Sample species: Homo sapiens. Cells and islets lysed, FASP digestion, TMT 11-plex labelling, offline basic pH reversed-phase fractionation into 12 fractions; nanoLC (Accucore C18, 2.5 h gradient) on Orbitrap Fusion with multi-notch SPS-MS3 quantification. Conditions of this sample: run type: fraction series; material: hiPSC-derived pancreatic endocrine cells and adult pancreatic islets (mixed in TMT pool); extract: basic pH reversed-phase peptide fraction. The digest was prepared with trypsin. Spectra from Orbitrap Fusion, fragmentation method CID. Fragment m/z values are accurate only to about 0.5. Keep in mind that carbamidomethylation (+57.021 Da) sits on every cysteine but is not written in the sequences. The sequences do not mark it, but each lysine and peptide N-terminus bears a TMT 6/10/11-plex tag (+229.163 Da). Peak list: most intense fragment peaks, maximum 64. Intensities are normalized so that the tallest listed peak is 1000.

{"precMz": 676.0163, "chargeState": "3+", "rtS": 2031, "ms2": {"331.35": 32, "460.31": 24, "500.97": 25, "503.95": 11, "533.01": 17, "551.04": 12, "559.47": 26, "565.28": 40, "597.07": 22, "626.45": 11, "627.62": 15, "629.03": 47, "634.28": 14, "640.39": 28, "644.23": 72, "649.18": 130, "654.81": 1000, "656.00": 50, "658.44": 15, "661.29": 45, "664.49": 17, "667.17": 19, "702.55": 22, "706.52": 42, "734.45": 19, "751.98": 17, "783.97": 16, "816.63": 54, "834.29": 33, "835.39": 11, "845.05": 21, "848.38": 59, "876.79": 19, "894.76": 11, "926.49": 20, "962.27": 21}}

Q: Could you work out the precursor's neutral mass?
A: Computed: 2025.027 Da. Method: (m/z − 1.00728) × 3.

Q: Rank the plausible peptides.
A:
1. RTSM[Oxidation]GGTQQQFVEGVR	99%

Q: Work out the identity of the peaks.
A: 331.35 is y3 | 460.31 is y4 | 559.47 is y5 | 706.52 is y6 | 816.63 is y7-H2O